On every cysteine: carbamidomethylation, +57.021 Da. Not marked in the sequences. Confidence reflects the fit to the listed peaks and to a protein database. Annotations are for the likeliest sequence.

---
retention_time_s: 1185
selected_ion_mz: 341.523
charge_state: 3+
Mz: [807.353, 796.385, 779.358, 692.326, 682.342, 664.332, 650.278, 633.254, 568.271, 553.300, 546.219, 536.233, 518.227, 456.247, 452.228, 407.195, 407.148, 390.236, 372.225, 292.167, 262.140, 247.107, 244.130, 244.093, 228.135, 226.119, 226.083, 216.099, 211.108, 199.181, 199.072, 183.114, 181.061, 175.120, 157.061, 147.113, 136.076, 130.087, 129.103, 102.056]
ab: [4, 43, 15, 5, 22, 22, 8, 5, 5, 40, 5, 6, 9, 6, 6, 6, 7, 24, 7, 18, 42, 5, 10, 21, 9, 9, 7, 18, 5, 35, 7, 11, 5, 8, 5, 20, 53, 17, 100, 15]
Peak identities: 147.11 y1, 262.14 y2, 390.24 y3, 553.30 y4, 682.34 y5, 796.39 y6, 129.10 y1-H2O, 130.09 y1-NH3, 244.13 y2-H2O, 372.23 y3-H2O, 664.33 y5-H2O, 779.36 y6-NH3, 199.18 a2, 216.10 int(NE-CO), 226.08 int(NE-H2O), 228.14 int(IN), 244.09 int(NE), 292.17 int(YK), 407.20 int(YKD), 536.23 int(EYKD), 102.06 immonium E, 136.08 immonium Y
Ranking:
- LINEYKDK (confidence 99%)
Mods: none; Theoretical neutral mass: 1021.5444 Da; Bonds covered: 6 of 7; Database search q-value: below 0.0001; Precursor neutral mass: 1021.547 Da; Order taken from the database: none

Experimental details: The sample: material: cell pellet. Proteins were proteolysed with trypsin. The data come from Q Exactive.